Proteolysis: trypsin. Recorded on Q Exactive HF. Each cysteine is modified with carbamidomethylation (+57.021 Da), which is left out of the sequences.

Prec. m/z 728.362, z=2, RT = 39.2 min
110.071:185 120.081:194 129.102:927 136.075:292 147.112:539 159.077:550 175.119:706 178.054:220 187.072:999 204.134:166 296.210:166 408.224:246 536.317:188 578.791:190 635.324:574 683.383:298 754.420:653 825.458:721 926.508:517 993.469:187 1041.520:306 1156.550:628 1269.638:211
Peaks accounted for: y1 +K = 147.112, y3 +NF = 408.224, y4 +K = 536.317, y5 +F = 683.383, y6 +A = 754.420, y7 +A = 825.458, y8 +T = 926.508, y9 +D = 1041.520, y10 +D = 1156.550, y10^2+ = 578.791, y11 +L = 1269.638, y11^2+ = 635.324, b2 +GE = 187.072, y1-18 = 129.102, a2 = 159.077, imm(F) = 120.081
Match: GELDDTAAFKNFK (prob. 99%)
Formula: C65H98N16O22
Explained intensity: 80%
Neutral mass: 1454.709 Da
Order not shown by the fragments: G1-E2, N11-F12